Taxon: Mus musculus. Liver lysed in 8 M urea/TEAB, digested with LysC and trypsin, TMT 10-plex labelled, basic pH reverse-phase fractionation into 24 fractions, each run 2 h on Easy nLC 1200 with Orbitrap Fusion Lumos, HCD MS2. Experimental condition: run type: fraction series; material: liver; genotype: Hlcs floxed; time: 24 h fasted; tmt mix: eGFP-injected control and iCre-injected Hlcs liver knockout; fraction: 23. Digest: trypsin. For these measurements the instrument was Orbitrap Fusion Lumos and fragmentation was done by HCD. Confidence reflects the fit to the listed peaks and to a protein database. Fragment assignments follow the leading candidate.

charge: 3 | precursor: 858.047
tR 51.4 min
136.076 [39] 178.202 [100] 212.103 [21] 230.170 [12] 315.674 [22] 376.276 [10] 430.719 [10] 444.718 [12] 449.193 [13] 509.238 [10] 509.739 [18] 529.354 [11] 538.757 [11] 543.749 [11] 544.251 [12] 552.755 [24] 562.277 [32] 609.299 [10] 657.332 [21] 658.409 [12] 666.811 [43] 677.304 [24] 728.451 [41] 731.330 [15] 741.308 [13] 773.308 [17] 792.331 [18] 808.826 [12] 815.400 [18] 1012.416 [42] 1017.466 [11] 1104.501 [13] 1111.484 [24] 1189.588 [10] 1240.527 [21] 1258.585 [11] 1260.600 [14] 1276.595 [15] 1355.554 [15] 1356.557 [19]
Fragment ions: 449.19 y4, 562.28 y5, 677.30 y6, 792.33 y7, 1012.42 y9, 1111.48 y10, 1240.53 y11, 1355.55 y12, 315.67 b3(2+), 444.72 b5(2+), 1017.47 b6, 509.24 b6(2+), 1104.50 b7, 552.76 b7(2+), 609.30 b8(2+), 666.81 b9(2+), 731.33 b10(2+), 543.75 b7-H2O(2+), 136.08 imm. Y, 230.17 tag ion, 544.25 b7-H2O(2+) iso1, 1356.56 y12 iso1
Candidate sequences:
#1 [TMT6plex]-REDEEESLN[Deamidated]EVGYDDIGGC[Carbamidomethyl]R (99%)
Modified residues: a TMT 6/10/11-plex tag on the N-terminus, deamidation on N9 and carbamidomethylation on C19; Molecular formula: C101[13C]4H163N28[15N]O44S; Calculated mass: 2571.1234 Da; Intensity explained: 55%; Cleavages seen: 12 of 19; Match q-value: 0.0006; Organism: Mus musculus; Order not fixed by the main ion series: R1-D3, G12-Y13, G17-R20